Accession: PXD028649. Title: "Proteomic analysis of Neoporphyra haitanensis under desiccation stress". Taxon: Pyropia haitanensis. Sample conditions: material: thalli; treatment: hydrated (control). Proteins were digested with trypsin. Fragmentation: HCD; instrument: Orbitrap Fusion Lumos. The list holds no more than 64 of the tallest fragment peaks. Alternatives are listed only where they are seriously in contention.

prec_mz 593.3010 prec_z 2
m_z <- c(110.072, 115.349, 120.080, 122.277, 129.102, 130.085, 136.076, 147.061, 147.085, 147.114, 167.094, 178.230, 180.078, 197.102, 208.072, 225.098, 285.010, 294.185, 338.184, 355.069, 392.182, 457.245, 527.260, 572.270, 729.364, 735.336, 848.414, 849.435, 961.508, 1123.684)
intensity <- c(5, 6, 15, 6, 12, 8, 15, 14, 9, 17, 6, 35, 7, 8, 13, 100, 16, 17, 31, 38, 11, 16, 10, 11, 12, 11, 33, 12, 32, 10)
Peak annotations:
* 147.114 = y1 +K
* 294.185 = y2 +F
* 457.245 = y3 +Y
* 572.270 = y4 +D
* 735.336 = y5 +Y
* 848.414 = y6 +L
* 961.508 = y7 +I
* 225.098 = b2 +SH
* 338.184 = b3 +I
* 729.364 = b6 +LYD
* 129.102 = y1-H2O
* 130.085 = y1-NH3
* 197.102 = a2
* 392.182 = int LYD
* 110.072 = immonium H
* 120.080 = immonium F
* 136.076 = immonium Y
Candidates: {"SHILYDYFK": "very strong"}
Modifications: none | Chemical formula: C58H80N12O15 | Error: +0.7 ppm | Bond coverage: 7 of 8 | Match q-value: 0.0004 | Measured neutral mass: 1184.587 Da